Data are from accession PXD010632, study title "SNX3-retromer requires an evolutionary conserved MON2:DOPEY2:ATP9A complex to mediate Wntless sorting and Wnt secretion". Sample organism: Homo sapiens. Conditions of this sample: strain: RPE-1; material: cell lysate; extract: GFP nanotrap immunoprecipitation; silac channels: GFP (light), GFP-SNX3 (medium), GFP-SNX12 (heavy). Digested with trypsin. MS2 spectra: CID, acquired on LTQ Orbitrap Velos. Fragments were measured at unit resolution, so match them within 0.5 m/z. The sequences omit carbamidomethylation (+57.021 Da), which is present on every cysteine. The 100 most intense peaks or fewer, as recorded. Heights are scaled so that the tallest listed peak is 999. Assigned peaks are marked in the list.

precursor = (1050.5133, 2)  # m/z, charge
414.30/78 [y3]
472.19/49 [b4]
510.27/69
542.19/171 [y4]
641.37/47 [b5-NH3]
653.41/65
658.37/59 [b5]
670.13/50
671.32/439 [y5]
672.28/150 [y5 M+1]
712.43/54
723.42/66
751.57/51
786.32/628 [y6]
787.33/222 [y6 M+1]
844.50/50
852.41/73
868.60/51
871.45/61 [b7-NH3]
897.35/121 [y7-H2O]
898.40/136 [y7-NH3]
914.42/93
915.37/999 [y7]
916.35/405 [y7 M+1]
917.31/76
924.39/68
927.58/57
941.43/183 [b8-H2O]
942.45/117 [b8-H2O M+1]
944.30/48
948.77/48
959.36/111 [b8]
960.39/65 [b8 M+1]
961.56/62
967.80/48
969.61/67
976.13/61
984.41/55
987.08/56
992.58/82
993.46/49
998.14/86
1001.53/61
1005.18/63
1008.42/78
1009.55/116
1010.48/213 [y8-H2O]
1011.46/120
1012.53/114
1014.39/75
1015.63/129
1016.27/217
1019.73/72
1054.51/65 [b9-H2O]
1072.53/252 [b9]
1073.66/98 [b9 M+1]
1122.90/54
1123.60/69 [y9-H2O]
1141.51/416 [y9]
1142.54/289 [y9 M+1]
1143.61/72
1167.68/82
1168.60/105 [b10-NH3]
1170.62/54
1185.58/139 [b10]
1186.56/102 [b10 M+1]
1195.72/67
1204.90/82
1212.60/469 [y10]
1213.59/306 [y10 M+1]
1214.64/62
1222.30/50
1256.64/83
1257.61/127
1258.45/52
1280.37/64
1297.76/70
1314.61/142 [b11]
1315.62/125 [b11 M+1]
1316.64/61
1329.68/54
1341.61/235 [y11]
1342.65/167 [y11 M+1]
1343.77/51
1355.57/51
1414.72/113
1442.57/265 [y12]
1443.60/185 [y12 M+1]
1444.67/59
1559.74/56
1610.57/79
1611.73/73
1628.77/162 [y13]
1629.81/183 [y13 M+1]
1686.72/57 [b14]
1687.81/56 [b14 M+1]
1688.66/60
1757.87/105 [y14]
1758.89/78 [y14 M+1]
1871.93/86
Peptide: TQLEWTEAILEDEQTQR[+10.0083]
Probability correct: 99%
Mods: a heavy SILAC label on R17; Precursor mass error: +3.5 ppm; Bond coverage: 12 of 16; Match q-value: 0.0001; Protein: Ribosome-binding protein 1 (RRBP1, Q9P2E9); Organism: Homo sapiens; Neutral mass: 2099.012 Da; Stretches of unproven order: T1-L3, T15-R17